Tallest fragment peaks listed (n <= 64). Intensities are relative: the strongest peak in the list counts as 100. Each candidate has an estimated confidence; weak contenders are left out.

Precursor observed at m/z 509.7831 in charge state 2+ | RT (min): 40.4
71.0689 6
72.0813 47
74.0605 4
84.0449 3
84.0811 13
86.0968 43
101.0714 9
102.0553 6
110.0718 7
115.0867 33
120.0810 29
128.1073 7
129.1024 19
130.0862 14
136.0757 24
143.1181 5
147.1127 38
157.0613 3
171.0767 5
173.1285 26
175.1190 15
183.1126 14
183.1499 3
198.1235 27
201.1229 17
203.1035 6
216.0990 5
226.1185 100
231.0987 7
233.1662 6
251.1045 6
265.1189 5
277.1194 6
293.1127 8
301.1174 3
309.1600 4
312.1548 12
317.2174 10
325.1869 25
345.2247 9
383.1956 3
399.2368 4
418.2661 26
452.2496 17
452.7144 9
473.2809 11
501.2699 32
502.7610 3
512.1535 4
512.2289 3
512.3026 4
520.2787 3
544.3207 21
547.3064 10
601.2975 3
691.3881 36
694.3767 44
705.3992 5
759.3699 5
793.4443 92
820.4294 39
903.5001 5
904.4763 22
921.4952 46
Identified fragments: 147.1127 (y1 +K) | 317.2174 (y3 +GI) | 418.2661 (y4 +T) | 547.3064 (y5 +E) | 694.3767 (y6 +F) | 793.4443 (y7 +V) | 921.4952 (y8 +Q) | 226.1185 (b2 +PQ) | 325.1869 (b3 +V) | 601.2975 (b5 +FE) | 759.3699 (b7 +TG) | 129.1024 (y1-H2O) | 130.0862 (y1-NH3) | 201.1229 (y4-NH3(2+)) | 903.5001 (y8-H2O) | 904.4763 (y8-NH3) | 452.2496 (y8-H2O(2+)) | 198.1235 (a2) | 501.2699 (precursor-NH3(2+)) | 203.1035 (int(ET-CO)) | 231.0987 (int(ET)) | 277.1194 (int(FE)) | 72.0813 (imm V) | 74.0605 (imm T) | 84.0449 (imm E-H2O) | 84.0811 (imm K-NH3) | 86.0968 (imm L/I) | 101.0714 (imm Q) | 102.0553 (imm E) | 120.0810 (imm F)
Proposed sequence: PQVFETGIK
Estimated confidence: near certain
Lower-ranked matches: none close
Modifications: none | Monoisotopic mass: 1017.5495 Da | Mass error: +2.1 ppm | Cleavages seen: 8 of 8 | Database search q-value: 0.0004 | Observed mass: 1017.552 Da

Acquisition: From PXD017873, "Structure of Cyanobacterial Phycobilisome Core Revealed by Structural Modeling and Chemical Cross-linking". The sample was obtained from Synechocystis sp. PCC 6803 substr. GT-S. The proteins had been digested by trypsin. Instrument for these spectra: Q Exactive HF.